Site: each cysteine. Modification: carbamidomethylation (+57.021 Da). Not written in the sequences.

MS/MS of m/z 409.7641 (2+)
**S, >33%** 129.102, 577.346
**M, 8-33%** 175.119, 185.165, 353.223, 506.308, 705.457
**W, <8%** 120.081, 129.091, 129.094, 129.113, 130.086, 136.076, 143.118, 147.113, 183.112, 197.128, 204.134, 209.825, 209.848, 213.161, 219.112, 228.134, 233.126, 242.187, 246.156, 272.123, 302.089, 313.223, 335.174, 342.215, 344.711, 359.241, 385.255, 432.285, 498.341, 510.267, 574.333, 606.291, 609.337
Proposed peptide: IKAFLAR
How sure: 99%
Runners-up: none
Mods: none; Chemical formula: C39H67N11O8; Theoretical neutral mass: 817.5174 Da; Mass error: -4.6 ppm; Cleavages seen: 6 of 6; Measured neutral mass: 817.514 Da
Assignments:
* 175.119 = y1
* 246.156 = y2
* 359.241 = y3
* 506.308 = y4
* 577.346 = y5
* 353.223 = y6^2
* 242.187 = b2
* 313.223 = b3
* 342.215 = y3-17
* 344.711 = y6-17^2
* 219.112 = int(AF)
* 120.081 = F immonium
* 129.113 = R immonium

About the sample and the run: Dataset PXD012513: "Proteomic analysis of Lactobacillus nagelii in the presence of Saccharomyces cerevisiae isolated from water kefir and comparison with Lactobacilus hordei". Sample conditions: organism: Liquorilactobacillus hordei; strain: TMW 1.1822; material: whole culture cells; treatment: none (single culture); time: 10 hour; medium: water kefir medium. Proteolytic enzyme: trypsin. Instrument and fragmentation method: Q Exactive HF, HCD.